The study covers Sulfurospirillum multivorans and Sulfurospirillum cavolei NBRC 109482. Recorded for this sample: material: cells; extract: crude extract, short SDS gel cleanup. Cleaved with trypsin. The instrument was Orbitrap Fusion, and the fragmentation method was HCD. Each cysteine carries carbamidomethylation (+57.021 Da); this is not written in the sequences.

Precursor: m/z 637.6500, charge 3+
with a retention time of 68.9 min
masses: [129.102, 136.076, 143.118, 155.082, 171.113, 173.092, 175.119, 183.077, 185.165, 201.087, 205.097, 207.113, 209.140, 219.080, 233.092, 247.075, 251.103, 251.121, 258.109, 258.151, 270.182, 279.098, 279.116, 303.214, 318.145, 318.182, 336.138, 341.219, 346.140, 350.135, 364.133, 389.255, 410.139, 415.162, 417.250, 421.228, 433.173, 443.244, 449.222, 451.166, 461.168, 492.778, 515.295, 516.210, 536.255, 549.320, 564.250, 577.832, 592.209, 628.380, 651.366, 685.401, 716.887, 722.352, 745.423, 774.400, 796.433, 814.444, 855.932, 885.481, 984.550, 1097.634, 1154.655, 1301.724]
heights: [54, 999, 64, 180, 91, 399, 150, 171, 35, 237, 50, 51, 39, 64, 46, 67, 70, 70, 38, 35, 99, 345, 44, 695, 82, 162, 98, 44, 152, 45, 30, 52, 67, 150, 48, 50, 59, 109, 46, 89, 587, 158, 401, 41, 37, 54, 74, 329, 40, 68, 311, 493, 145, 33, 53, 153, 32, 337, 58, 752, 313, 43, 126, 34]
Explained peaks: y1 = 175.119, y2 = 303.214, y4 = 515.295, y4^2 = 258.151, y5 = 628.380, y6 = 685.401, y7 = 814.444, y8 = 885.481, y8^2 = 443.244, y9 = 984.550, y9^2 = 492.778, y10 = 1097.634, y10^2 = 549.320, y11 = 1154.655, y11^2 = 577.832, y12 = 1301.724, y12^2 = 651.366, y13^2 = 716.887, y14^2 = 774.400, y15^2 = 855.932, b2 = 201.087, y7-18 = 796.433, b2-18 = 183.077, b3-18 = 346.140, b4-18 = 461.168, b5-18 = 592.209, a2 = 173.092, internal-GL-28 = 143.118, internal-GL = 171.113, internal-FG = 205.097, internal-DM-28 = 219.080, internal-DM = 247.075, internal-YD-28 = 251.103, internal-MF-28 = 251.121, internal-AEG = 258.109, internal-GLV = 270.182, internal-YD = 279.098, internal-MF = 279.116, internal-FGL = 318.182, internal-MFG = 336.138, internal-GLVA = 341.219, internal-AYD = 350.135, internal-YDM = 410.139, internal-FGLV = 417.250, internal-MFGL = 449.222, internal-DMFG = 451.166, imm. Y = 136.076
Leading candidate: EAYDMFGLVAEGLPDKR
Probability: 99%
Runners-up: none in contention
Mods: none
Formula: C85H131N21O27S
Error: +2.0 ppm
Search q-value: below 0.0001
Neutral mass: 1909.928 Da